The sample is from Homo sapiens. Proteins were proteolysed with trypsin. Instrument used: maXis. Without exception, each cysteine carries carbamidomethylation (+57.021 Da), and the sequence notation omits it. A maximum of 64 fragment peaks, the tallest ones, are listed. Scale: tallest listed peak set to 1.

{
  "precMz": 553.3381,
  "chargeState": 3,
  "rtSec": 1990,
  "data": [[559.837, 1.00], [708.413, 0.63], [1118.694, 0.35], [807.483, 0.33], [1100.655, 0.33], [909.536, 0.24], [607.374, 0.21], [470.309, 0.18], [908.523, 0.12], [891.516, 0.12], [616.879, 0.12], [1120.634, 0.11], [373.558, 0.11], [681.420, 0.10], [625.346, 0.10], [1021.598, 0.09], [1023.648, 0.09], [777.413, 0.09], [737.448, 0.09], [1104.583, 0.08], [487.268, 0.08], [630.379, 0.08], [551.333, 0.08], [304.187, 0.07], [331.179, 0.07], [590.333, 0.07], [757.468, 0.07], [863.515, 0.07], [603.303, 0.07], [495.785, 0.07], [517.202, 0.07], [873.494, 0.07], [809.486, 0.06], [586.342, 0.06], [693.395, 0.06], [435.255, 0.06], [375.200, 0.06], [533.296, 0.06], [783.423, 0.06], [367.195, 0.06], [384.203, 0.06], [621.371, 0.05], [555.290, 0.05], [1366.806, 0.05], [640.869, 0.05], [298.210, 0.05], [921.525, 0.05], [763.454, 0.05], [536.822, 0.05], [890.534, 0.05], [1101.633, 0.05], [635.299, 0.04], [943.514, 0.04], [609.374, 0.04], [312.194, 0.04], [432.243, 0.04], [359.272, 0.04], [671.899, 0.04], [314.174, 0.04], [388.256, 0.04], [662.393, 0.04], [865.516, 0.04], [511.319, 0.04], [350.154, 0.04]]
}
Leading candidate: ALLEIPLTVTHPVVR
Assignment confidence: 99%
Mods: none | Molecular formula: C77H132N20O20 | Calculated mass: 1656.9927 Da | Error: -0.1 ppm | Source protein: Alpha-2-macroglobulin (A2M, P01023) | Residues: 1108-1122 | Species: Homo sapiens | Measured neutral mass: 1656.992 Da | Termini: one end was not made by the enzyme
Peak identities:
m/z 298.210: b3
m/z 304.187: y5++
m/z 312.194: PLT internal
m/z 470.309: y4
m/z 511.319: y9++
m/z 551.333: y10-NH3++
m/z 559.837: y10++
m/z 590.333: y5-NH3
m/z 607.374: y5
m/z 671.899: y12-H2O++
m/z 708.413: y6
m/z 737.448: y13++
m/z 807.483: y7
m/z 890.534: y8-H2O
m/z 891.516: y8-NH3
m/z 908.523: y8
m/z 1021.598: y9
m/z 1100.655: y10-H2O
m/z 1101.633: y10-NH3
m/z 1366.806: b13-H2O